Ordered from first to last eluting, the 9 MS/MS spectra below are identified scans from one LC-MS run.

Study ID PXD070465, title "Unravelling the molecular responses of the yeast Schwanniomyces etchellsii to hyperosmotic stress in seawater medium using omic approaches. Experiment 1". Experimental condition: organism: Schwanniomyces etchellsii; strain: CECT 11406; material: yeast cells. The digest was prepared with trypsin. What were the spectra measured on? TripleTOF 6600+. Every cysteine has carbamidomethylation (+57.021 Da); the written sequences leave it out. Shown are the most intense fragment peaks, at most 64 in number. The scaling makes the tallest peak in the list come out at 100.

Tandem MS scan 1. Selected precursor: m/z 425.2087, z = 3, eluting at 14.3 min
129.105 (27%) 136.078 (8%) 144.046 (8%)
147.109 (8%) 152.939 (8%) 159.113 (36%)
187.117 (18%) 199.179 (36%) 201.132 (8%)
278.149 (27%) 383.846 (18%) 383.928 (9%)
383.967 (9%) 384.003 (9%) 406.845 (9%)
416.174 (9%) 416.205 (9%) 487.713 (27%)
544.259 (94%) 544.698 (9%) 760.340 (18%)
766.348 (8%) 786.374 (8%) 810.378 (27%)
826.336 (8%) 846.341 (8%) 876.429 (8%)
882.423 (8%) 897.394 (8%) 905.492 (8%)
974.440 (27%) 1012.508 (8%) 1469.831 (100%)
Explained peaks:
159.113,a2
278.149,y2
487.713,y8++
544.259,y9++
760.340,y6
974.440,y8
Sequence: SVIDVTEHDMK (prob. 90%)

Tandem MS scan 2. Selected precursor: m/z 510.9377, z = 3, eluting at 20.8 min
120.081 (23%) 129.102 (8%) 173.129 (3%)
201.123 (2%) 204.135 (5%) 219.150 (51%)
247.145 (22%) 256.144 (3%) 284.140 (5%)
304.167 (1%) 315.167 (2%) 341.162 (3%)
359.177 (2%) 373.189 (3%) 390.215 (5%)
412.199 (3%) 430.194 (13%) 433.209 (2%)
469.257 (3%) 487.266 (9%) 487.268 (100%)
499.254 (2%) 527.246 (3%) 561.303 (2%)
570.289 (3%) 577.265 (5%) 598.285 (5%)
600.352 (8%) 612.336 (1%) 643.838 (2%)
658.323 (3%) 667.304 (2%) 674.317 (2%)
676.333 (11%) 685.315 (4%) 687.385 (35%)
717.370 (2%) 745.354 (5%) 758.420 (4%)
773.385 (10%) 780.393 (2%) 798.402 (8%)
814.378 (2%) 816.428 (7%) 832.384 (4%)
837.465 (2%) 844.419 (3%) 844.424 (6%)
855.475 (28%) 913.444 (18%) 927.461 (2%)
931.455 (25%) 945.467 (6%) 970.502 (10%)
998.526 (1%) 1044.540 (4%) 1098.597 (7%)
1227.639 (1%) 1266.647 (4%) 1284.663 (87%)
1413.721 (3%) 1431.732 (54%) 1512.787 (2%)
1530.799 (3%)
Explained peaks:
120.081,immonium F
129.102,y1-H2O
173.129,internal SI-CO
201.123,internal SI
204.135,y2
219.150,a2
247.145,b2
256.144,internal PW-CO
284.140,internal PW
304.167,b3
315.167,internal GEK
341.162,internal PWG
373.189,y3-NH3
390.215,y3
430.194,internal GEKD
433.209,b4
469.257,y4-H2O
487.266,y4
561.303,b5
600.352,y5
658.323,b6-H2O
676.333,b6
687.385,y6
758.420,y7
773.385,b7
816.428,a8
837.465,y8-H2O
844.419,b8
855.475,y8
913.444,b9-H2O
931.455,b9
970.502,y9
1044.540,b10
1098.597,y10
1227.639,y11
1266.647,y12-H2O
1284.663,y12
1413.721,y13-H2O
1431.732,y13
1530.799,precursor
Sequence: VFGEKDPASIPWGK (prob. 99%)

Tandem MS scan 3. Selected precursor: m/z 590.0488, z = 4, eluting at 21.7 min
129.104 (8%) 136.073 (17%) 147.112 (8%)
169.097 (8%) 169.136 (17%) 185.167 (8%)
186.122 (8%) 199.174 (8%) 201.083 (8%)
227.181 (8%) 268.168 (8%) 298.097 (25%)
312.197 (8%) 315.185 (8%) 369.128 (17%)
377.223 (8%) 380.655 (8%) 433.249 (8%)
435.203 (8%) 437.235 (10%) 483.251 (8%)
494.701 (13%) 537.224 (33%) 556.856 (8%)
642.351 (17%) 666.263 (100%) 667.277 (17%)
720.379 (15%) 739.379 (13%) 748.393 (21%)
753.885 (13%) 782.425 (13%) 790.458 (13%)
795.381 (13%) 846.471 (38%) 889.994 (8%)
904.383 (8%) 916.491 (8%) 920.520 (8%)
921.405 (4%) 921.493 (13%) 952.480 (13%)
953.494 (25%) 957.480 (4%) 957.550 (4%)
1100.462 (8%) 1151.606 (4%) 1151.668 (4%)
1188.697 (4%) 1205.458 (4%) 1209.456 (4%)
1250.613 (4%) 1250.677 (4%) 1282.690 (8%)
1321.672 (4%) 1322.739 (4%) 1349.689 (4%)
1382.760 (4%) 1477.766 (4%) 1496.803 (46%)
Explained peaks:
129.104,y1-H2O
147.112,y1
298.097,b2
369.128,b3
377.223,y3
537.224,b5
666.263,b6
748.393,y13++
846.471,y15++
1282.690,y11
1477.766,y13-H2O
Sequence: HCAPAEPVNVTASVDRIYMVK (prob. 90%)

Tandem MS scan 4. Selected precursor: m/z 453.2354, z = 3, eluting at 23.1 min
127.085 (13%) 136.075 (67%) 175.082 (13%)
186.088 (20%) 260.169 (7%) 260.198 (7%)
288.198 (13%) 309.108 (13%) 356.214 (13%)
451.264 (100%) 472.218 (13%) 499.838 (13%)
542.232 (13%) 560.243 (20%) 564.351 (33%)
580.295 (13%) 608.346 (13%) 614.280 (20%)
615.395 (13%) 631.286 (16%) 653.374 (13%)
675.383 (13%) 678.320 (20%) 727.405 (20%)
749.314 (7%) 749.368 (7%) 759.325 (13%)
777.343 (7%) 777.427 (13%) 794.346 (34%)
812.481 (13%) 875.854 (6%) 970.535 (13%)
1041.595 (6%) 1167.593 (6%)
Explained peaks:
136.075,immonium Y
186.088,internal NA
288.198,y2
451.264,y3
542.232,b6-H2O
560.243,b6
564.351,y4
631.286,b7
727.405,y5
794.346,b8
970.535,y8
Sequence: AMNATAAYIYIR (prob. 99%)

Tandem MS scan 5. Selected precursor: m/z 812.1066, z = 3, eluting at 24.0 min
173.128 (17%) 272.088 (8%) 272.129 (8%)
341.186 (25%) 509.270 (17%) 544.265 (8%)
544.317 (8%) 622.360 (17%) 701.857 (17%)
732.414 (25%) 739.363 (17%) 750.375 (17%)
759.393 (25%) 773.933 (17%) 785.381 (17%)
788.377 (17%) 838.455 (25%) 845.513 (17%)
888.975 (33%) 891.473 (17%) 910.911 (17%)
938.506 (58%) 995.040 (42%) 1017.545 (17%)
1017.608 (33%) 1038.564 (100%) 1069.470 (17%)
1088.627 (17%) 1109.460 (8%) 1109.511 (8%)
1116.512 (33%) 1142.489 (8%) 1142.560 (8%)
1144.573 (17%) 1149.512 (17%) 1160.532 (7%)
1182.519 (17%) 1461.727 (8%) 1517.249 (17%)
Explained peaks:
341.186,b4-H2O
732.414,y6
773.933,y14++
838.455,y15++
845.513,y7
888.975,y16++
938.506,y17++
995.040,y18++
1017.608,y9
1038.564,y19++
1088.627,y10
Sequence: TGSISIVTESKDQATAIESQLKK (prob. 90%)

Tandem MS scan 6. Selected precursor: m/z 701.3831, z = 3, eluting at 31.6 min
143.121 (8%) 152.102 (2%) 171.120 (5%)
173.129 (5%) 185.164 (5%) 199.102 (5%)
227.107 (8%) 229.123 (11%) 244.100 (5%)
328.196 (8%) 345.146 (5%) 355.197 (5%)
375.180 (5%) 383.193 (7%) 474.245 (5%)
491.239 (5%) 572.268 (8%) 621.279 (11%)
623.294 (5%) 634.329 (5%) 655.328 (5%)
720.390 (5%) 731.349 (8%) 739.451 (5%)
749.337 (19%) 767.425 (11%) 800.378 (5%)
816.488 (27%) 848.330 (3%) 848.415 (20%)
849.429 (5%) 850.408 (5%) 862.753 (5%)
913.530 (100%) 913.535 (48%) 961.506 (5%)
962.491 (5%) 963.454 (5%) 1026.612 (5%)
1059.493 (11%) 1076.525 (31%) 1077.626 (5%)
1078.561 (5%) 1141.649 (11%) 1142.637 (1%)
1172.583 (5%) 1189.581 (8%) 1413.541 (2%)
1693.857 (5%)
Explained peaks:
383.193,internal PEGV
621.279,b5
731.349,b6-H2O
749.337,b6
816.488,y8
848.415,b7
913.535,y9
961.506,b8
1026.612,y10
1059.493,b9-NH3
1076.525,b9
1141.649,y11
1172.583,b10-NH3
Sequence: YIQTDQVLDIPEGVTVAIK (prob. 90%)

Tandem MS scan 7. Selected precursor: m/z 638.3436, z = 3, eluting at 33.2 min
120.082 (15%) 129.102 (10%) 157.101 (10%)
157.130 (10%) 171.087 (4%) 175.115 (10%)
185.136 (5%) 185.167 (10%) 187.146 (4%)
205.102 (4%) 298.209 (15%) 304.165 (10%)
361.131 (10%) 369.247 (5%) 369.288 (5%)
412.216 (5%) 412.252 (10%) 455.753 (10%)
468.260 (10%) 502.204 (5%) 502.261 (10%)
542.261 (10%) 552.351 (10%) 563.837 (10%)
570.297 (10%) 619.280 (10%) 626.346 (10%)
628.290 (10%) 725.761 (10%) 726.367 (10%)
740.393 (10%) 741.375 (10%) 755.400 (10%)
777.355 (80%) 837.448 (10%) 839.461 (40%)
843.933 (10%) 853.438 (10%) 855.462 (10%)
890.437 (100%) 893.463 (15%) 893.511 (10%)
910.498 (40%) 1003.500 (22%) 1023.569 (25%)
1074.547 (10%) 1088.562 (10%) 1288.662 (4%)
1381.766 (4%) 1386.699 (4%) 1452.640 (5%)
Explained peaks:
298.209,b3
304.165,y2
369.247,b4
502.261,y8++
740.393,b8
777.355,y6
839.461,b9
890.437,y7
893.463,b10-NH3
910.498,b10
1023.569,b11
1074.547,y9
1288.662,y11
Sequence: ALLAQGADVALIDMNLER (prob. 99%)

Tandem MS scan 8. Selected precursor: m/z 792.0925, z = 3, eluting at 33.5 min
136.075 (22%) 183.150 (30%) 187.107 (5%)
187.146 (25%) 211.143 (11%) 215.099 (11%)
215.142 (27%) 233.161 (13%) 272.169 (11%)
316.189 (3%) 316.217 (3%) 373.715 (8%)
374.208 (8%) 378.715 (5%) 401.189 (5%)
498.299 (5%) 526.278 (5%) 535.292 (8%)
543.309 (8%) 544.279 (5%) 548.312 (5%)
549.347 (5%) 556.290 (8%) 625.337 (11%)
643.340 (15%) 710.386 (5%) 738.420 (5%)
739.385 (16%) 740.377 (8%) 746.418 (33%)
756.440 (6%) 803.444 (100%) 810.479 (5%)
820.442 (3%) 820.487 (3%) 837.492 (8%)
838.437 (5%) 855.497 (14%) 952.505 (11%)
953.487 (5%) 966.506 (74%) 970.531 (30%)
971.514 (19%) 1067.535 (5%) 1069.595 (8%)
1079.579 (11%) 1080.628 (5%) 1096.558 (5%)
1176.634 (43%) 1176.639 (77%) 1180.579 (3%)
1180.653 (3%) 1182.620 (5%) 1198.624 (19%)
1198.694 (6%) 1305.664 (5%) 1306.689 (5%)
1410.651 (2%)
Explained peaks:
136.075,immonium Y
183.150,internal PL-CO
187.107,internal VS
187.146,a2
211.143,internal PL
215.142,b2
272.169,y2
373.715,y6++
374.208,internal PLY
548.312,y4
625.337,b7-H2O
643.340,b7
738.420,b8-H2O
739.385,b8-NH3
746.418,y6
756.440,b8
803.444,y7
837.492,b9-H2O
855.497,b9
952.505,b10-H2O
953.487,b10-NH3
966.506,y8
970.531,b10
1069.595,b11
1079.579,y9
1176.639,y10
1198.624,b12
1305.664,y11
Sequence: TLVSGNALVDVEPLYGPTYLPR (prob. 99%)

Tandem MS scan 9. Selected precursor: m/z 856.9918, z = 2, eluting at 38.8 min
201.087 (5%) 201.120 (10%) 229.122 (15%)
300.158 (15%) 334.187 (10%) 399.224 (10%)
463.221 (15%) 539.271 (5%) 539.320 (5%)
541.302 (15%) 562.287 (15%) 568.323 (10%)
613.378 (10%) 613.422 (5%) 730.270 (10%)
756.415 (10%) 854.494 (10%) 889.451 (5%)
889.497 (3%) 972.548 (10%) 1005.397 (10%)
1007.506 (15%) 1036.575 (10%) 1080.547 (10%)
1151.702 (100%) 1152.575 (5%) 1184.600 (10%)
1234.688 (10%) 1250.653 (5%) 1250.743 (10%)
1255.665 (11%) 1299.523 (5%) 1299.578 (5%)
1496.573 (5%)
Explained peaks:
201.087,internal EA
201.120,a2
229.122,b2
300.158,b3
463.221,b4
562.287,b5
1151.702,y10
1250.743,y11
Sequence: VEAYVPAWLSLPVIR (prob. 90%)